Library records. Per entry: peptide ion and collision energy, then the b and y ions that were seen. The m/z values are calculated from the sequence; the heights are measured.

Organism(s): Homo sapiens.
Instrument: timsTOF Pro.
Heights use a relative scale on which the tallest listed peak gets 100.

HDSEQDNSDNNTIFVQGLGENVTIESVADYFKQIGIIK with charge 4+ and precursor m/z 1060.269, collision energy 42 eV
597.23	8	b5+
628.72	53	b11++
671.45	70	y6+
679.25	69	b12++
712.25	61	b6+
735.79	100	b13++
809.32	81	b14++
858.86	53	b15++
913.33	35	b8+
922.89	57	b16++
951.40	45	b17++
1019.56	60	y18++
1028.36	34	b9+
1112.60	96	y20++
1142.40	8	b10+
1169.14	58	y21++
1261.68	97	y23++
1311.21	50	y24++
1357.49	42	b12+
1384.75	15	y25++
1470.57	50	b13+
1491.81	59	y27++
1617.64	21	b14+

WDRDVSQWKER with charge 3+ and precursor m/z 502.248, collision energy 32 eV
304.16	100	y2+
432.26	61	y3+
458.21	46	b3+
524.26	41	y8++
573.24	61	b4+
618.34	21	y4+
659.83	68	y10++
672.31	41	b5+
746.39	53	y5+
759.34	39	b6+
833.43	58	y6+
887.40	20	b7+

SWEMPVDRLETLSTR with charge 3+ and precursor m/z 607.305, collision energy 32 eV
403.16	33	b3+
488.28	44	y8++
643.86	59	y11++
706.37	3	y6+
709.38	33	y12++
773.90	100	y13++
819.46	12	y7+

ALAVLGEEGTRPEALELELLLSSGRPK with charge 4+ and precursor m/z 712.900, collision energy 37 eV
244.17	34	y2+
256.17	51	b3+
372.72	51	y7++
429.26	33	y8++
457.29	44	y4+
544.32	40	y5+
631.35	100	y6+
654.38	38	b7+
744.44	40	y7+
857.52	38	y8+
941.49	5	b10+
1098.11	27	y20++
1162.63	38	y21++
1191.14	31	y22++

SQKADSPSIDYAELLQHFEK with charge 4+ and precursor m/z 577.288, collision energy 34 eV
415.23	74	b4+
423.22	86	y3+
457.76	82	y7++
522.28	32	y8++
557.80	62	y9++
560.28	30	y4+
617.29	94	b6+
639.33	100	y10++
688.34	48	y5+
714.34	44	b7+
801.37	40	b8+
801.43	36	y6+
914.51	34	y7+
942.46	37	b17++
1043.55	33	y8+
1114.59	39	y9+

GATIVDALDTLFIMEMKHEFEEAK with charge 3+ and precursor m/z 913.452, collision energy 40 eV
230.11	77	b3+
343.20	64	b4+
442.27	100	b5+
476.24	81	y4+
557.29	50	b6+
623.30	59	y5+
628.33	7	b7+
741.41	48	b8+
856.44	43	b9+
889.41	49	y7+
941.96	51	y15++
999.47	40	y16++
1017.50	77	y8+
1056.01	45	y17++
1091.53	47	y18++
1149.05	71	y19++
1198.58	78	y20++
1305.65	58	y22++

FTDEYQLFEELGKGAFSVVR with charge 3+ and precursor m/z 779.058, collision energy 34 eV
249.12	70	b2+
460.29	51	y4+
460.77	64	y9++
493.19	40	b4+
517.31	73	y10++
581.83	63	y11++
607.36	41	y5+
646.35	44	y12++
656.26	18	b5+
678.39	28	y6+
719.89	49	y13++
735.41	36	y7+
776.43	56	y14++
840.46	100	y15++
863.51	38	y8+
897.40	35	b7+
920.53	40	y9+
921.99	37	y16++
986.51	42	y17++
1033.62	47	y10+
1044.03	55	y18++
1094.55	67	y19++
1162.66	23	y11+
1291.70	33	y12+

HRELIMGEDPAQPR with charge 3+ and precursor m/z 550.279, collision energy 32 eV
471.27	57	y4+
536.29	100	b4+
568.32	60	y5+
649.38	26	b5+
683.35	34	y6+
689.33	54	b12++
837.44	28	b7+
869.41	43	y8+
966.48	70	b8+
1000.45	52	y9+

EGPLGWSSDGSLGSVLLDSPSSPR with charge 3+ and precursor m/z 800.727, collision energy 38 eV
454.23	38	b5+
535.80	62	y10++
543.29	100	y5+
630.32	59	y6+
640.31	38	b6+
727.34	54	b7+
745.35	92	y7+
814.37	31	b8+
858.43	62	y8+
971.52	50	y9+
1070.58	69	y10+
1073.45	20	b11+
1186.54	49	b12+
1243.56	7	b13+
1330.59	30	b14+
1414.75	25	y14+

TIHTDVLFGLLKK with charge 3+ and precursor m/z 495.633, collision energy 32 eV
352.20	41	b3+
388.29	57	y3+
453.25	36	b4+
558.40	51	y5+
568.27	100	b5+
667.34	54	b6+
705.47	42	y6+
780.43	34	b7+
818.55	23	y7+

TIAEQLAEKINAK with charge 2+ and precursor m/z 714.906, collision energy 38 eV
215.14	55	b2+
286.18	34	b3+
332.19	47	y3+
415.22	28	b4+
445.28	44	y4+
543.28	40	b5+
573.37	57	y5+
656.36	52	b6+
702.41	47	y6+
773.45	100	y7+
886.54	54	y8+
1014.59	42	y9+
1097.62	35	b10+
1143.64	17	y10+
1211.66	47	b11+
1214.67	29	y11+

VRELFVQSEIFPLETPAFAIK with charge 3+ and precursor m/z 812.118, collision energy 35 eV
260.20	54	y2+
372.72	42	b6++
436.75	19	b7++
543.81	100	y10++
544.79	51	b9++
549.34	43	y5+
601.33	64	b10++
617.35	57	y11++
645.37	22	b5+
646.39	34	y6+
674.87	32	b11++
723.39	40	b12++
744.44	5	b6+
747.44	16	y7+
872.50	33	b7+
876.48	52	y8+
894.98	51	b15++
959.53	35	b8+
989.57	34	y9+
1025.57	78	y18++
1086.62	61	y10+
1088.57	24	b9+
1201.66	40	b10+
1233.69	25	y11+
1346.77	31	y12+
1348.73	34	b11+

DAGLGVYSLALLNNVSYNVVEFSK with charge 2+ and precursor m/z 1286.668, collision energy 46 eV
357.18	56	b4+
381.21	42	y3+
510.26	79	y4+
513.27	58	b6+
609.32	27	y5+
676.33	60	b7+
822.44	65	y7+
876.45	42	b9+
947.48	53	b10+
1060.57	73	b11+
1072.53	60	y9+
1171.60	65	y10+
1285.64	26	y11+
1287.69	100	b13+